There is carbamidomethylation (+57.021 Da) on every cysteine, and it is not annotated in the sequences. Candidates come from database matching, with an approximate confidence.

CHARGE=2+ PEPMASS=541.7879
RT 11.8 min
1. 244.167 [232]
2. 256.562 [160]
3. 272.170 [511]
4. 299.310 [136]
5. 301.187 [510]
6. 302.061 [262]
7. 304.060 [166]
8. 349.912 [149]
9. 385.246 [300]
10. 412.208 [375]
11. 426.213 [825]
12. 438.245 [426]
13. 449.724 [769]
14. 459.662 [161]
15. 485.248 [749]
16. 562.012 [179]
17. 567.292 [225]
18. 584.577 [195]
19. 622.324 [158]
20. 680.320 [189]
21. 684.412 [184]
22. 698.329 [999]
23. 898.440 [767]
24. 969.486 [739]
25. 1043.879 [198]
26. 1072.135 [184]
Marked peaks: 244.167 = y2 | 301.187 = y3 | 438.245 = y4 | 567.292 = y5 | 698.329 = y6 | 898.440 = y7 | 449.724 = y7(2+) | 969.486 = y8 | 485.248 = y8(2+) | 385.246 = b3 | 680.320 = y6-18
Potential peptides:
  IAK[Lactyl]MEHGPK: fairly high, 90%
Modified residues: lactylation on K3 | Chemical formula: C47H79N13O14S | Monoisotopic mass: 1081.5590 Da | Matched intensity: 61% | Bonds covered: 7 of 8 | Protein match: Serum response factor-binding protein 1 (SRFBP1, Q8NEF9) | Location: 188-196 | Measured neutral mass: 1081.561 Da | Stretches of unproven order: P8-K9

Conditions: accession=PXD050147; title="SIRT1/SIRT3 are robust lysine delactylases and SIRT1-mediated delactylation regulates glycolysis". Species: Homo sapiens. Enzyme used for proteolysis: trypsin. These are HCD spectra acquired on Q Exactive HF.